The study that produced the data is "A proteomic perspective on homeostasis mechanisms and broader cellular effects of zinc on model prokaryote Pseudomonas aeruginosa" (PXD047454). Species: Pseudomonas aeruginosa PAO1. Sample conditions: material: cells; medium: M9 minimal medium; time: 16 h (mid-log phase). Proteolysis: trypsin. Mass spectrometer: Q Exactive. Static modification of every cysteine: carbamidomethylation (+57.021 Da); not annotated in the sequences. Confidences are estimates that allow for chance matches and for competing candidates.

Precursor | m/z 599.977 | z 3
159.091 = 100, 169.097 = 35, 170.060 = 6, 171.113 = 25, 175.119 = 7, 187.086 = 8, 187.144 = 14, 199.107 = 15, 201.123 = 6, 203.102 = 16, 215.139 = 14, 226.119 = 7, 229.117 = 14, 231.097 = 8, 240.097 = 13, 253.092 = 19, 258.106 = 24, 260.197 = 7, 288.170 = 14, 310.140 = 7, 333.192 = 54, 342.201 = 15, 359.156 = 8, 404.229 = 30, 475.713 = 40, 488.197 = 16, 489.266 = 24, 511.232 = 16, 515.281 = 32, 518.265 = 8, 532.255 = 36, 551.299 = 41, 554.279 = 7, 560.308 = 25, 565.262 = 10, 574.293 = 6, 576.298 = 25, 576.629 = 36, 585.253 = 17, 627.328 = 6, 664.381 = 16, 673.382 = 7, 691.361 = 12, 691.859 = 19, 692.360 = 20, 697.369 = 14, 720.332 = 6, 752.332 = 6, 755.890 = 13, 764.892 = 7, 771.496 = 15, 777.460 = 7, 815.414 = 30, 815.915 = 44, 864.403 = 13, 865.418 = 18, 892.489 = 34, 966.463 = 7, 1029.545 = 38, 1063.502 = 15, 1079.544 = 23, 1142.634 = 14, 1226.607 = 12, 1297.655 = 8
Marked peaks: 333.192 [y2 +WK] | 404.229 [y3 +A] | 551.299 [y4 +F] | 664.381 [y5 +I] | 777.460 [y6 +L] | 892.489 [y7 +D] | 1029.545 [y8 +H] | 515.281 [y8^2+] | 1142.634 [y9 +I] | 764.892 [y12^2+ +EQE] | 815.414 [y13^2+ +T] | 576.298 [y14^3+ +P] | 169.097 [b2 +AP] | 511.232 [b9^2+] | 627.328 [y10-18^2+] | 691.361 [y11-18^2+] | 691.859 [y11-17^2+] | 755.890 [y12-18^2+] | 171.113 [internal PT-28] | 199.107 [internal PT] | 201.123 [internal DL-28] | 203.102 [internal TE-28] | 229.117 [internal DL] | 231.097 [internal TE] | 240.097 [internal EQ-18] | 253.092 [internal HD] | 258.106 [internal EQ] | 342.201 [internal DLI] | 359.156 [internal TEQ] | 488.197 [internal TEQE] | 585.253 [internal PTEQE] | 159.091 [W immonium] | 576.629 [y14^3+ M+1] | 692.360 [y11-17^2+ M+1] | 815.915 [y13^2+ M+1]
Suggested sequence: APTEQEIHDLIFAWK
Confidence: 99%
Not ruled out: none close
PTMs: none; Explained intensity: 68%; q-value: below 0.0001; Species: Pseudomonas aeruginosa; Neutral mass: 1796.909 Da; Order taken from the database: E4-E6, W14-K15